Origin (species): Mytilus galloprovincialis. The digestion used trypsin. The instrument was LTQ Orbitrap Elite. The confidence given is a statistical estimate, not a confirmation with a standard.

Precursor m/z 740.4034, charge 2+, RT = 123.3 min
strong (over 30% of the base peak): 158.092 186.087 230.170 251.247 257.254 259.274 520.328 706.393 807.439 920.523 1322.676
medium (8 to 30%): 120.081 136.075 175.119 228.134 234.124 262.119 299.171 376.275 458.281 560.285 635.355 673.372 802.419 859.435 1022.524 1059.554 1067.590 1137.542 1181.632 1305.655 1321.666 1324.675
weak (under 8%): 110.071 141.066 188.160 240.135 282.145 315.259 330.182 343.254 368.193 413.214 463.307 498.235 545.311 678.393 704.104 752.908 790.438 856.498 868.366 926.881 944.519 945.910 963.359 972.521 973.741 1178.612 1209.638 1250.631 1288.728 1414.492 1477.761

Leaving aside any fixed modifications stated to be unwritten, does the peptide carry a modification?
Yes, specifically a TMT 6/10/11-plex tag on K12.

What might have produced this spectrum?
NAINFLTADGSK[+229.1629]
Match confidence: high
Alternatives: none close

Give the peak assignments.
* 376.275 = y1
* 463.307 = y2
* 520.328 = y3
* 635.355 = y4
* 706.393 = y5
* 807.439 = y6
* 920.523 = y7
* 1067.590 = y8
* 1181.632 = y9
* 186.087 = b2
* 299.171 = b3
* 413.214 = b4
* 560.285 = b5
* 673.372 = b6
* 282.145 = b3-NH3
* 158.092 = a2
* 120.081 = imm. F
* 230.170 = tag ion

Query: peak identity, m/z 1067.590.
Peak m/z 1067.590 -> y8: the last 8 residues (FLTADGSK), charge 1+.